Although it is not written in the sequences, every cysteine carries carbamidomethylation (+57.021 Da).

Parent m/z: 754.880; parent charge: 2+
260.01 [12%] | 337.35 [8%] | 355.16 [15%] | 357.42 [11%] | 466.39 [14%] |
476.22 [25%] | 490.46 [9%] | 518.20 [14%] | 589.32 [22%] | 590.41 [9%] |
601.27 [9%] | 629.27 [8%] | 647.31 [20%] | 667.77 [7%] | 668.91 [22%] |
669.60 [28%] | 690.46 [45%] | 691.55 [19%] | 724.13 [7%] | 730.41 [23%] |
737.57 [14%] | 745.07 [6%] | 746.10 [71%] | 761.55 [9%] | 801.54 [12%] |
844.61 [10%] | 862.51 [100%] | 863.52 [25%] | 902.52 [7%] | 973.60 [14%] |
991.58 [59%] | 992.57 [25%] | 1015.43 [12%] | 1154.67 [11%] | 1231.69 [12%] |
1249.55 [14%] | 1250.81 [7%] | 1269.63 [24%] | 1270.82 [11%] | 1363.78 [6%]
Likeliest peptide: [Ammonia-loss]-QKDYETATLSEIK
Chance of being right: 0.99
Modified residues: ammonia loss on the N-terminus; Theoretical neutral mass: 1507.7406 Da; Share of listed intensity explained: 72%; Bond coverage: 9 of 12; From protein: Alpha-actinin-1 (Actn1, Q7TPR4); Residues: 419-431; Stretches of unproven order: Q1-K2, S10-E11, I12-K13
Peaks accounted for:
260.01 [12%] = ? | 337.35 [8%] = ? | 355.16 [15%] = b3 | 357.42 [11%] = ? | 466.39 [14%] = ? |
476.22 [25%] = y4 | 490.46 [9%] = ? | 518.20 [14%] = b4 | 589.32 [22%] = y5 | 590.41 [9%] = y5 iso1 |
601.27 [9%] = ? | 629.27 [8%] = b5-H2O | 647.31 [20%] = b5 | 667.77 [7%] = ? | 668.91 [22%] = ? |
669.60 [28%] = ? | 690.46 [45%] = y6 | 691.55 [19%] = y6 iso1 | 724.13 [7%] = ? | 730.41 [23%] = ? |
737.57 [14%] = ? | 745.07 [6%] = ? | 746.10 [71%] = precursor-H2O++ | 761.55 [9%] = y7 | 801.54 [12%] = ? |
844.61 [10%] = ? | 862.51 [100%] = y8 | 863.52 [25%] = y8 iso1 | 902.52 [7%] = b8-H2O | 973.60 [14%] = y9-H2O |
991.58 [59%] = y9 | 992.57 [25%] = y9 iso1 | 1015.43 [12%] = b9-H2O | 1154.67 [11%] = y10 | 1231.69 [12%] = ? |
1249.55 [14%] = b11 | 1250.81 [7%] = ? | 1269.63 [24%] = y11 | 1270.82 [11%] = y11 iso1 | 1363.78 [6%] = ?

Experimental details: Sampled organism(s): Mus musculus. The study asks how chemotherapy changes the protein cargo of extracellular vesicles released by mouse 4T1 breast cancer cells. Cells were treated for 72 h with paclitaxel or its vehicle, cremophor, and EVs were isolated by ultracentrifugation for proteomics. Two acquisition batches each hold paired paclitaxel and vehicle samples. Sample details: strain: 4T1; material: extracellular vesicles; treatment: vehicle (cremophor); time: 72 h; medium: EV-depleted medium with 5% FBS. Instrument for these spectra: LTQ Orbitrap Elite. MS2 resolution: low (0.5 m/z tolerance).